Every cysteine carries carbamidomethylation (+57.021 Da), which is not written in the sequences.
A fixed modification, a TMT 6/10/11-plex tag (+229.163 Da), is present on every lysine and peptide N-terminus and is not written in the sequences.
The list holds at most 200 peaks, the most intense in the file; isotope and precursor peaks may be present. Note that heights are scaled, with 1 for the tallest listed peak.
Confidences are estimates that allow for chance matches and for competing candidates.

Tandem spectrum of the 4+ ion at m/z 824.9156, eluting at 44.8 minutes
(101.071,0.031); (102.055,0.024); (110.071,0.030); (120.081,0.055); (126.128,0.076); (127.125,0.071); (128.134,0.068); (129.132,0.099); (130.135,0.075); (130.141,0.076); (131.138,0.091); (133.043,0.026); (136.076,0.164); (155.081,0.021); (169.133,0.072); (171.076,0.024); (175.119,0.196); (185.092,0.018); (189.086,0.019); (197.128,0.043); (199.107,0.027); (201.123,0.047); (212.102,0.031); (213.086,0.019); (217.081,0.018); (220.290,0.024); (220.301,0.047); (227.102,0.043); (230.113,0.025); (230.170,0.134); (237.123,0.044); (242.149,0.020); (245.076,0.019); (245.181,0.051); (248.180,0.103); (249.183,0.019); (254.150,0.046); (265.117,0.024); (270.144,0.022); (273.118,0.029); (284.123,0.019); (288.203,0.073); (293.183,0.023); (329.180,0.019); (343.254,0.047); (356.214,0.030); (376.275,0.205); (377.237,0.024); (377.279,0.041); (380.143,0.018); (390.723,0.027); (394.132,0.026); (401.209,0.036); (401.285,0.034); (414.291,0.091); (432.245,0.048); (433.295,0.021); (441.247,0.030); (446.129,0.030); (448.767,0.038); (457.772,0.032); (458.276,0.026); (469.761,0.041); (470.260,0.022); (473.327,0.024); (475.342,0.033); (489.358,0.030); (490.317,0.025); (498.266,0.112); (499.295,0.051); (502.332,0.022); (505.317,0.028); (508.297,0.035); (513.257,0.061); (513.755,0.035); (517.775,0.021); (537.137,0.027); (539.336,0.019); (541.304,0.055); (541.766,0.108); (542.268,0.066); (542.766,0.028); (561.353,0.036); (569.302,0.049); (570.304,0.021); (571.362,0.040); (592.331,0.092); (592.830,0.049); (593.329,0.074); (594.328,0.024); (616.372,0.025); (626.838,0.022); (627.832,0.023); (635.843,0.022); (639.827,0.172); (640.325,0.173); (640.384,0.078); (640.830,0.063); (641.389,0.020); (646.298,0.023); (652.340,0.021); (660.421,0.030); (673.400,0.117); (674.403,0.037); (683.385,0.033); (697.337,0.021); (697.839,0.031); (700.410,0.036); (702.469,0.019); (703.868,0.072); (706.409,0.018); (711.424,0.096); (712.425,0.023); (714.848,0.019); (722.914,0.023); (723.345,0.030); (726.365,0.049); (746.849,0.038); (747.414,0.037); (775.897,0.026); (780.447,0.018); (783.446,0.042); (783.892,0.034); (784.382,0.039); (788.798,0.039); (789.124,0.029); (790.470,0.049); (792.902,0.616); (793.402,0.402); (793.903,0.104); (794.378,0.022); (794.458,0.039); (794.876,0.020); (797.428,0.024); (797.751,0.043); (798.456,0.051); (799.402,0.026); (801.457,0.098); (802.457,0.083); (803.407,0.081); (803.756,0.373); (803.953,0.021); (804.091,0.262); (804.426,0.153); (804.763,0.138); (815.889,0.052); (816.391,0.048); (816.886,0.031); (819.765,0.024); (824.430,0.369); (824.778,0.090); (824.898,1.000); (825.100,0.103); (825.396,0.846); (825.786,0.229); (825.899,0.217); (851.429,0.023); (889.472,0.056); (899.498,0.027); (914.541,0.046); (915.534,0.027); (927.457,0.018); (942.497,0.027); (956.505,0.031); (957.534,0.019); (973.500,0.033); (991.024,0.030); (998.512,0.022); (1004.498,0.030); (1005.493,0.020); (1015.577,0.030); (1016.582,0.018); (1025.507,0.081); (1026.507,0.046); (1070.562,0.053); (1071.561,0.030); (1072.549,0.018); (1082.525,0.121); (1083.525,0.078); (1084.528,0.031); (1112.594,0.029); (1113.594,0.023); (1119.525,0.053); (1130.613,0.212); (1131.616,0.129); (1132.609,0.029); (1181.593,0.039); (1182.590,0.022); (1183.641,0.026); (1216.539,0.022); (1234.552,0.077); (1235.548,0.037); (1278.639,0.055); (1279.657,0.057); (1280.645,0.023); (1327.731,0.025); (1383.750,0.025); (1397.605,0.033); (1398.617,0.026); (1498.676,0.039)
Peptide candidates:
1) LAPEASTGNISLQTSVTYDDDSEGNTLIR 99%
Modified residues: only the fixed ones
Chemical formula: C136[13C]4H227N36[15N]O54
Calculated monoisotopic mass: 3295.6259 Da
Matched intensity: 18%
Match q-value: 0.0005
Neutral mass: 3295.633 Da
Marked peaks: immonium Q = 101.07, immonium E = 102.06, reporter ion = 126.13, reporter ion = 127.13, reporter ion = 128.13, reporter ion = 129.13, reporter ion = 130.14, reporter ion = 130.14, reporter ion = 131.14, immonium Y = 136.08, y1 = 175.12, intact tag = 230.17, int. TGN = 273.12, y2 = 288.20, int. SLQ = 329.18, b1 = 343.25, int. TYD = 380.14, y3 = 401.29, b2 = 414.29, y4 = 502.33, y5 = 616.37, b4 = 640.38, b4 M+1 = 641.39, y6 = 673.40, y6 M+1 = 674.40, b5 = 711.42, b5 M+1 = 712.43, b6-H2O = 780.45, b6 = 798.46, y8 = 889.47, b7 = 899.50, y9 = 1004.50, y9 M+1 = 1005.49, b9 = 1070.56, b9 M+1 = 1071.56, y10 = 1119.53, b10 = 1183.64, y11-H2O = 1216.54, y11 = 1234.55, y11 M+1 = 1235.55, b12 = 1383.75, y12 = 1397.61, y12 M+1 = 1398.62, y13 = 1498.68

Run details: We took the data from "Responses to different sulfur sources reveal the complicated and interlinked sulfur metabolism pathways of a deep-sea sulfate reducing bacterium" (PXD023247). Organism: Oceanidesulfovibrio marinus. Experimental condition: run type: fraction series; strain: CS1; material: cells. Proteolytic enzyme: trypsin. Fragment spectra were generated by HCD and measured on Q Exactive Plus.